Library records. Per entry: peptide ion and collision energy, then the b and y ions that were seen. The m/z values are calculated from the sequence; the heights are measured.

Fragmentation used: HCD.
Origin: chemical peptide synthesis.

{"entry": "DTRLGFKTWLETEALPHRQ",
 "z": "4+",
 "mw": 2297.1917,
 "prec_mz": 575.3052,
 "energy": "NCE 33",
 "peaks": {"147.076": [3401, "y1"], "217.082": [1100, "b2"], "220.622": [200, "y3++"], "269.148": [3701, "y4++"], "303.178": [500, "y2"], "325.690": [200, "y5++"], "373.183": [300, "b3"], "440.236": [1500, "y3"], "460.253": [400, "b8++"], "476.254": [300, "y8++"], "537.289": [10000, "y4"], "540.775": [500, "y9++"], "553.293": [300, "b9++"], "597.317": [500, "y10++"], "609.835": [200, "b10++"], "650.373": [800, "y5"], "674.356": [500, "b11++"], "690.357": [1400, "b6"], "721.410": [600, "y6"], "724.880": [600, "b12++"], "789.402": [900, "b13++"], "818.452": [800, "b7"], "824.920": [1100, "b14++"], "850.453": [300, "y7"], "951.501": [300, "y8"], "1080.543": [200, "y9"]}}

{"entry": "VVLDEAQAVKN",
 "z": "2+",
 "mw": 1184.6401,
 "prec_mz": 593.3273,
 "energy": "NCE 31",
 "peaks": {"133.061": [1000, "y1"], "199.144": [10000, "b2"], "261.156": [5098, "y2"], "312.228": [700, "b3"], "360.224": [1000, "y3"], "427.255": [500, "b4"], "431.261": [1300, "y4"], "494.259": [900, "y9++"], "543.793": [200, "y10++"], "556.298": [300, "b5"], "559.320": [800, "y5"], "627.335": [300, "b6"], "630.357": [1500, "y6"], "755.393": [300, "b7"], "759.400": [1700, "y7"], "826.430": [900, "b8"], "874.427": [3899, "y8"], "925.499": [300, "b9"], "987.511": [8799, "y9"], "1086.579": [800, "y10"]}}

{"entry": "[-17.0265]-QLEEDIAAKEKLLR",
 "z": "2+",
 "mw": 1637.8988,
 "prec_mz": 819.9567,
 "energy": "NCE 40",
 "peaks": {"175.119": [4700, "y1"], "225.123": [4199, "b2"], "288.203": [1500, "y2"], "354.166": [5298, "b3"], "401.287": [1899, "y3"], "429.282": [900, "y7++"], "464.801": [1400, "y8++"], "483.209": [1400, "b4"], "521.343": [1000, "y9++"], "529.382": [4199, "y4"], "578.856": [400, "y10++"], "598.235": [2700, "b5"], "643.377": [300, "y11++"], "658.425": [3999, "y5"], "711.320": [300, "b6"], "782.357": [100, "b7"], "786.520": [3701, "y6"], "857.557": [6099, "y7"], "928.594": [10000, "y8"], "1041.678": [2200, "y9"], "1156.705": [2100, "y10"], "1285.747": [800, "y11"], "1414.790": [200, "y12"]}}

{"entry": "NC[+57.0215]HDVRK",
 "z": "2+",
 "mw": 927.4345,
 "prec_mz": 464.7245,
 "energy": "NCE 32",
 "peaks": {"147.113": [3101, "y1"], "275.081": [3101, "b2"], "303.214": [1200, "y2"], "327.688": [8101, "y5++"], "391.672": [500, "b6++"], "402.282": [10000, "y3"], "407.703": [7402, "y6++"], "412.140": [1000, "b3"], "517.309": [5601, "y4"], "527.167": [2600, "b4"], "654.368": [9502, "y5"], "814.399": [800, "y6"]}}

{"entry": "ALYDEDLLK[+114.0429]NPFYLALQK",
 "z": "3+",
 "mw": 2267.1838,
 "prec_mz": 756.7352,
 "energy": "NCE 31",
 "peaks": {"147.113": [1000, "y1"], "185.128": [4900, "b2"], "275.171": [1700, "y2"], "348.192": [1100, "b3"], "388.255": [1801, "y3"], "459.293": [3301, "y4"], "463.219": [600, "b4"], "490.284": [4299, "y8++"], "547.306": [700, "y9++"], "572.377": [3201, "y5"], "645.322": [200, "b10++"], "668.375": [1400, "y10++"], "707.288": [1100, "b6"], "724.917": [900, "y11++"], "735.440": [5698, "y6"], "781.459": [500, "y12++"], "820.372": [1600, "b7"], "838.972": [600, "y13++"], "882.508": [2000, "y7"], "903.493": [500, "y14++"], "905.457": [200, "b14++"], "933.456": [800, "b8"], "961.007": [1100, "y15++"], "979.561": [10000, "y8"], "1042.539": [2300, "y16++"], "1061.546": [400, "b17++"], "1093.604": [4500, "y9"], "1175.594": [600, "b9"], "1289.637": [300, "b10"], "1335.742": [1200, "y10"], "1448.826": [400, "y11"]}}